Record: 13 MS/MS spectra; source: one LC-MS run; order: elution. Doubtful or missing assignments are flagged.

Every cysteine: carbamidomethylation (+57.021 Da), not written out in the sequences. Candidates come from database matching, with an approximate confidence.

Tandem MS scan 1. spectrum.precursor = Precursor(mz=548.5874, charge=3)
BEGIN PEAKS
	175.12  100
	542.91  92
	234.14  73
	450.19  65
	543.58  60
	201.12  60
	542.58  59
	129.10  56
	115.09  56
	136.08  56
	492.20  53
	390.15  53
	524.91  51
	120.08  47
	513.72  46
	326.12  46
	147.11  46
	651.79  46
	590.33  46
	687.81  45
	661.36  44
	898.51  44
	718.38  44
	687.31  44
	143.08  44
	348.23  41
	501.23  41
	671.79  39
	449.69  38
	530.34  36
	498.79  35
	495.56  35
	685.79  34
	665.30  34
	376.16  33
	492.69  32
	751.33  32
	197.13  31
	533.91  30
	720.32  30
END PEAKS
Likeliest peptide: AAQAAAEQFGAGTASVR and a calcium ion in place of two protons (+37.947 Da), position not fixed by the fragments
Conf.: 40%
Fragment matches: 175.12 (y1); 590.33 (y6); 661.36 (y7); 718.38 (y8); 651.79 (y13(2+)); 687.31 (y14(2+)); 751.33 (y15(2+)); 501.23 (y15(3+)); 524.91 (y16(3+)); 143.08 (b2); 115.09 (a2); 542.58 (prec-H2O(3+)); 542.91 (prec-NH3(3+)); 120.08 (F immonium); 687.81 (y14(2+) isotope)

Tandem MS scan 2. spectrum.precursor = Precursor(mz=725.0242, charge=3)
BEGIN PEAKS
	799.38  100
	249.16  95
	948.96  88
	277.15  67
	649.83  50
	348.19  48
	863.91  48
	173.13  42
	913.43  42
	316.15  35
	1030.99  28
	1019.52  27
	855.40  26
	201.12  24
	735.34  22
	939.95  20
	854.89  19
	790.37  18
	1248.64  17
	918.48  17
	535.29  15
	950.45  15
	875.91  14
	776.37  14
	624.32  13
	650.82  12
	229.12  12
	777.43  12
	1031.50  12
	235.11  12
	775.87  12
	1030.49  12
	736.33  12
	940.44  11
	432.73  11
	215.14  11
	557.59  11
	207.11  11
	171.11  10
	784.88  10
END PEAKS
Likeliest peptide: IYAVEPSDSPVLSGGKPGPHK + a calcium ion in place of two protons (+37.947 Da) (site open)
Conf.: 40%
Fragment matches: 535.29 (y5); 777.43 (y8); 799.38 (y16(2+)); 863.91 (y17(2+)); 913.43 (y18(2+)); 948.96 (y19(2+)); 1030.49 (y20(2+)); 277.15 (b2); 348.19 (b3); 854.89 (y17-H2O(2+)); 855.40 (y17-NH3(2+)); 939.95 (y19-H2O(2+)); 940.44 (y19-NH3(2+)); 249.16 (a2); 171.11 (internal AV); 173.13 (internal LS-CO); 201.12 (internal LS); 207.11 (internal YA-CO); 229.12 (internal VE); 235.11 (internal YA); 1030.99 (y20(2+) isotope)

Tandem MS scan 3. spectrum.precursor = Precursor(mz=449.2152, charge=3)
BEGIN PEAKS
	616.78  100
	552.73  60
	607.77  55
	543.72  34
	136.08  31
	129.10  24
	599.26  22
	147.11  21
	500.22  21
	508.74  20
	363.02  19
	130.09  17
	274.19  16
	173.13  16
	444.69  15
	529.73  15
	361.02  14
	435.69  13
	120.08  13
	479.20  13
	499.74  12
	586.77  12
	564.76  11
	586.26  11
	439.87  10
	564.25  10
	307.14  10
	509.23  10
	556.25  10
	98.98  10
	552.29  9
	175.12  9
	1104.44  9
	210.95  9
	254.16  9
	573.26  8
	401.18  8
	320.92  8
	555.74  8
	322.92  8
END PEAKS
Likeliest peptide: IKFEMEQNLR and a potassium ion in place of a proton (+37.956 Da), position not fixed by the fragments
Conf.: 90%
Taxon: Homo sapiens
Fragment matches: 175.12 (y1); 479.20 (y7(2+)); 1104.44 (y8); 552.73 (y8(2+)); 616.78 (y9(2+)); 556.25 (b4); 529.73 (b8(2+)); 586.26 (b9(2+)); 543.72 (y8-H2O(2+)); 607.77 (y9-H2O(2+)); 120.08 (F immonium); 586.77 (b9(2+) isotope)

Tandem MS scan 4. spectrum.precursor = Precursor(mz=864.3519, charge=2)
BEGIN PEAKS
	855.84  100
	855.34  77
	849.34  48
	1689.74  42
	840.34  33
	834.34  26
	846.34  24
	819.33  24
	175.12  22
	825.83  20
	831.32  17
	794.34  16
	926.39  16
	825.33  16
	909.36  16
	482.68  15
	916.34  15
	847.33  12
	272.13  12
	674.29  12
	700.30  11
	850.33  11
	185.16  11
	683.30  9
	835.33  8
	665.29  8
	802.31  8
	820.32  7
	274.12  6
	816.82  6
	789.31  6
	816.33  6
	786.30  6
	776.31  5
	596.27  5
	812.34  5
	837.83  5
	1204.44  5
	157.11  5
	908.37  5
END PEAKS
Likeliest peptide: VISWYDNESGYSNR with a calcium ion in place of two protons (+37.947 Da); the site is not settled
Conf.: 40%
Fragment matches: 175.12 (y1); 596.27 (y5); 683.30 (y6); 812.34 (y7); 926.39 (y8); 802.31 (b6); 916.34 (b7); 157.11 (y1-H2O); 272.13 (y2-NH3); 665.29 (y6-H2O); 794.34 (y7-H2O); 908.37 (y8-H2O); 909.36 (y8-NH3); 185.16 (a2); 855.34 (prec-H2O(2+)); 855.84 (prec-NH3(2+)); 274.12 (internal SW)

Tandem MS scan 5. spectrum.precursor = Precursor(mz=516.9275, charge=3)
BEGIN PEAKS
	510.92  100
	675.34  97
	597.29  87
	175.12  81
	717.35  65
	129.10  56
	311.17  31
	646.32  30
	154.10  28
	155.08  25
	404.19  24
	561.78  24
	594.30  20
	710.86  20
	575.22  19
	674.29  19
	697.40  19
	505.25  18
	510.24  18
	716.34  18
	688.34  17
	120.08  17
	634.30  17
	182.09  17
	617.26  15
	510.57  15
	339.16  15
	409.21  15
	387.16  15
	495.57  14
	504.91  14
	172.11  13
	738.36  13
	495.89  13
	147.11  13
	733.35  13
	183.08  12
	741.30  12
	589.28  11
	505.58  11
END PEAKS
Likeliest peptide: unknown

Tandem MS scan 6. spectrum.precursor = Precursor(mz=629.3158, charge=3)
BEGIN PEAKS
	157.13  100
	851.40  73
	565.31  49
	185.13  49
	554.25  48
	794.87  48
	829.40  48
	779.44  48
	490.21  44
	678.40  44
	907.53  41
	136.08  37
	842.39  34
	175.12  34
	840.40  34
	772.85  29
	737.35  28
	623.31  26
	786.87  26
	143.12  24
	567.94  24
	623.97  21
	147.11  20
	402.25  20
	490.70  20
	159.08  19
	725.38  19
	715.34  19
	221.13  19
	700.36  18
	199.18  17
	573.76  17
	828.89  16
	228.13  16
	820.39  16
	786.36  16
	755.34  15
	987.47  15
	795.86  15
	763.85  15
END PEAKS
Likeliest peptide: ALIDVENADKTLYVQR with a calcium ion in place of two protons (+37.947 Da); the site is not settled
Conf.: 90%
Taxon: Bacillus atrophaeus
Fragment matches: 175.12 (y1); 402.25 (y3); 565.31 (y4); 678.40 (y5); 779.44 (y6); 907.53 (y7); 623.31 (y10(2+)); 737.35 (y12(2+)); 794.87 (y13(2+)); 851.40 (y14(2+)); 567.94 (y14(3+)); 185.13 (b2); 554.25 (b10(2+)); 786.36 (y13-NH3(2+)); 842.39 (y14-H2O(2+)); 157.13 (a2); 228.13 (internal VQ); 136.08 (Y immonium); 786.87 (y13-NH3(2+) isotope)

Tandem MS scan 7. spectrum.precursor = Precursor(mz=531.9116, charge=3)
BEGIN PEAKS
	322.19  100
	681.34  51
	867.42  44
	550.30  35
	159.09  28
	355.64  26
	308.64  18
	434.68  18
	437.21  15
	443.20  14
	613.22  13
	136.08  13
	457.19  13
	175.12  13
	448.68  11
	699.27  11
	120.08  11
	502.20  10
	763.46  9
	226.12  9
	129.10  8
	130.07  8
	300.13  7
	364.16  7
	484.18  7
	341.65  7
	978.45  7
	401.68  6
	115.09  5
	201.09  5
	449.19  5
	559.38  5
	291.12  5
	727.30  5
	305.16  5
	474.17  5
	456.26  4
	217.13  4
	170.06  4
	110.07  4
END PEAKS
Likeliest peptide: M(ox)KD(-h2o)EPQWMLDFR
Conf.: 50%
Could also be: M(ox)KDE(-h2o)PQWMLDFR [40%]
Taxon: Bacillus atrophaeus
Fragment matches (best match): 175.12 (y1); 322.19 (y2); 437.21 (y3); 550.30 (y4); 681.34 (y5); 867.42 (y6); 502.20 (b4); 300.13 (b5(2+)); 364.16 (b6(2+)); 457.19 (b7(2+)); 305.16 (y2-NH3); 978.45 (y7-NH3); 484.18 (b4-H2O); 291.12 (b5-H2O(2+)); 355.64 (b6-NH3(2+)); 448.68 (b7-NH3(2+)); 226.12 (internal KD(-h2o)); 120.08 (F immonium); 159.09 (W immonium)

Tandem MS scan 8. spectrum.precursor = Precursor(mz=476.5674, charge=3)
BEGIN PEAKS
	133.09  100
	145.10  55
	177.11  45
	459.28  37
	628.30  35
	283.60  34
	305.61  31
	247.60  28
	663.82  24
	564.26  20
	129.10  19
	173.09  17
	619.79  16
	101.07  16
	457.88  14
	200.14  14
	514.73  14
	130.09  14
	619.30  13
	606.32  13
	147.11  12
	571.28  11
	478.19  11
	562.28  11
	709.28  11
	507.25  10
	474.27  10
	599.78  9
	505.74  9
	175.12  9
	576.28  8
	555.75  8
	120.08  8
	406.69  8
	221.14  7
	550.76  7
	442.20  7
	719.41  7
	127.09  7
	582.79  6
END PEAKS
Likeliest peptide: TANIGDVIVCTVK + a calcium ion in place of two protons (+37.947 Da) (site open)
Conf.: 90%
Taxon: Bacillus atrophaeus
Fragment matches: 147.11 (y1); 507.25 (y4); 606.32 (y5); 719.41 (y6); 514.73 (y9(2+)); 571.28 (y10(2+)); 628.30 (y11(2+)); 663.82 (y12(2+)); 173.09 (b2); 709.28 (b7); 129.10 (y1-H2O); 130.09 (y1-NH3); 505.74 (y9-H2O(2+)); 562.28 (y10-H2O(2+)); 619.30 (y11-H2O(2+)); 619.79 (y11-NH3(2+)); 145.10 (a2)

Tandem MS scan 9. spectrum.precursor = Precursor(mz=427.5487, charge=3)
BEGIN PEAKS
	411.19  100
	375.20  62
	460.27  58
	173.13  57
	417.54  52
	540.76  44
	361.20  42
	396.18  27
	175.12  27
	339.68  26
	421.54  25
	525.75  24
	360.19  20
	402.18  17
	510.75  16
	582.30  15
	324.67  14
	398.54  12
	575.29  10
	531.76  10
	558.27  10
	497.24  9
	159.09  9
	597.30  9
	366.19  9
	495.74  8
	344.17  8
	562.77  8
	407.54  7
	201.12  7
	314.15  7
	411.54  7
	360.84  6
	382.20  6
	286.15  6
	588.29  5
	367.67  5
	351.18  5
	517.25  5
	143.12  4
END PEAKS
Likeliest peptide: SLSPALVDVWR with a calcium ion in place of two protons (+37.947 Da); the site is not settled
Conf.: 90%
Taxon: Bacillus atrophaeus
Fragment matches: 175.12 (y1); 361.20 (y2); 460.27 (y3); 497.24 (y8(2+)); 540.76 (y9(2+)); 360.84 (y9(3+)); 597.30 (y10(2+)); 398.54 (y10(3+)); 201.12 (b2); 344.17 (y2-NH3); 531.76 (y9-H2O(2+)); 588.29 (y10-H2O(2+)); 173.13 (a2); 421.54 (prec-H2O(3+)); 159.09 (W immonium)

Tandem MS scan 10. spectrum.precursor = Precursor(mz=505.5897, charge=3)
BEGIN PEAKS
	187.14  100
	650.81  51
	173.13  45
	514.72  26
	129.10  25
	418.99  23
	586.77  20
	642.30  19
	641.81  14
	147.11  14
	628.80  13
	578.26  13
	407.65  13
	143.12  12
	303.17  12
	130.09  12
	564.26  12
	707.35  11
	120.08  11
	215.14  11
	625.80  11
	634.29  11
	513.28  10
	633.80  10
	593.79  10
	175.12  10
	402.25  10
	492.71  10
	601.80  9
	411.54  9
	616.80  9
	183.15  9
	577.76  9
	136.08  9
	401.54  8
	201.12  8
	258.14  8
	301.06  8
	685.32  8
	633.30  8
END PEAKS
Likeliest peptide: TLNVGAAFTDVLQK, carrying a calcium ion in place of two protons (+37.947 Da) at an undetermined site
Conf.: 40%
Fragment matches: 147.11 (y1); 593.79 (y11(2+)); 650.81 (y12(2+)); 707.35 (y13(2+)); 215.14 (b2); 129.10 (y1-H2O); 130.09 (y1-NH3); 258.14 (y2-NH3); 641.81 (y12-H2O(2+)); 642.30 (y12-NH3(2+)); 187.14 (a2); 120.08 (F immonium)

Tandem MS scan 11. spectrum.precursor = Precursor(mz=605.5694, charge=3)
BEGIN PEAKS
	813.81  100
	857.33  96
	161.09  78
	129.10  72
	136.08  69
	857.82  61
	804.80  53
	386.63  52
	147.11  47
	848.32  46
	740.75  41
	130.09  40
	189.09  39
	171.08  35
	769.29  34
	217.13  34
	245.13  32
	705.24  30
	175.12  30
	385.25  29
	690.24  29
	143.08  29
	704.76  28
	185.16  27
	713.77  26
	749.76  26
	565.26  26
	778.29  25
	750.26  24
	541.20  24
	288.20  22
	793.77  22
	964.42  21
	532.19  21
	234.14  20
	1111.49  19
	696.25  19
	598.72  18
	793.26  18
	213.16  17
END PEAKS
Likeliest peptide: TSAEMVDWYEEMASK, carrying a calcium ion in place of two protons (+37.947 Da) at an undetermined site
Conf.: 90%
Taxon: Bacillus atrophaeus
Fragment matches: 147.11 (y1); 234.14 (y2); 565.26 (y5); 598.72 (y9(2+)); 713.77 (y11(2+)); 778.29 (y12(2+)); 813.81 (y13(2+)); 857.33 (y14(2+)); 189.09 (b2); 129.10 (y1-H2O); 130.09 (y1-NH3); 704.76 (y11-H2O(2+)); 769.29 (y12-H2O(2+)); 804.80 (y13-H2O(2+)); 848.32 (y14-H2O(2+)); 171.08 (b2-H2O); 161.09 (a2); 136.08 (Y immonium)

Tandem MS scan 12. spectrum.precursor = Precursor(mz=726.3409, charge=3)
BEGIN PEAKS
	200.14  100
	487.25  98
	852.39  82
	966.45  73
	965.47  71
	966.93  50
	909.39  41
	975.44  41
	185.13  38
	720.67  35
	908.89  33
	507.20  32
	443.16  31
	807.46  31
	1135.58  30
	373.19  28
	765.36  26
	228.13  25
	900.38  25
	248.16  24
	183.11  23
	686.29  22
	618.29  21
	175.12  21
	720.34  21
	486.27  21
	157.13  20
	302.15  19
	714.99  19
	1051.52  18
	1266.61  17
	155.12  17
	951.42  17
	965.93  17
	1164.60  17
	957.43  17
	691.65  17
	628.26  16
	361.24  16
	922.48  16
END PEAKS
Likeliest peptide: NLNENFDKIEDGFLELTK and a calcium ion in place of two protons (+37.947 Da), position not fixed by the fragments
Conf.: 40%
Fragment matches: 248.16 (y2); 361.24 (y3); 807.46 (y7); 922.48 (y8); 1051.52 (y9); 1164.60 (y10); 975.44 (y16(2+)); 228.13 (b2); 507.20 (b8(2+)); 628.26 (b10(2+)); 908.89 (b15(2+)); 966.45 (y16-H2O(2+)); 966.93 (y16-NH3(2+)); 900.38 (b15-NH3(2+)); 200.14 (a2); 720.34 (prec-H2O(3+)); 720.67 (prec-NH3(3+)); 909.39 (b15(2+) isotope)

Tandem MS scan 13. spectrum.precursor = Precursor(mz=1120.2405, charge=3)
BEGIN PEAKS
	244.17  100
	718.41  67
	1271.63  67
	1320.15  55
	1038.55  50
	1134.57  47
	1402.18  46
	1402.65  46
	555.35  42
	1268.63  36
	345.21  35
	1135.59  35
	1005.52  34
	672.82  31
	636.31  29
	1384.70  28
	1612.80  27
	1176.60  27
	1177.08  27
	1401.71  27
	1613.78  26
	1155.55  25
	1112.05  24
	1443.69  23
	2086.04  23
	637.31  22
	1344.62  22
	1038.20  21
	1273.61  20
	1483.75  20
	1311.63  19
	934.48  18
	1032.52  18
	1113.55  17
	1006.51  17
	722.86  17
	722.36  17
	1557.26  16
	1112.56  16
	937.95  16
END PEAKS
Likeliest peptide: EDERSPLGFELAVTSIEVIHEATDYPITPK via the M+2 peak
Conf.: 90%
Theoretical neutral mass: 3355.6824 Da; Taxon: Bacillus atrophaeus
Fragment matches: 244.17 (y2); 345.21 (y3); 555.35 (y5); 718.41 (y6); 934.48 (y8); 1005.52 (y9); 1134.57 (y10); 1271.63 (y11); 636.31 (y11(2+)); 1384.70 (y12); 1612.80 (y14); 1273.61 (b11); 637.31 (b11(2+)); 1344.62 (b12); 672.82 (b12(2+)); 1443.69 (b13); 722.36 (b13(2+)); 2086.04 (b19); 1112.05 (b20(2+)); 1176.60 (b21(2+)); 1320.15 (b24(2+)); 1557.26 (b28(2+)); 1613.78 (b15-H2O); 1311.63 (b24-NH3(2+)); 1113.55 (prec-H2O(3+))

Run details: Sample: Bacillus atrophaeus ATCC 9372. Experimental condition: strain: ATCC 9372; material: spores; extract: SDS-PAGE single band, trypsin digest. The peptides result from digestion with trypsin. The data come from Q Exactive HF.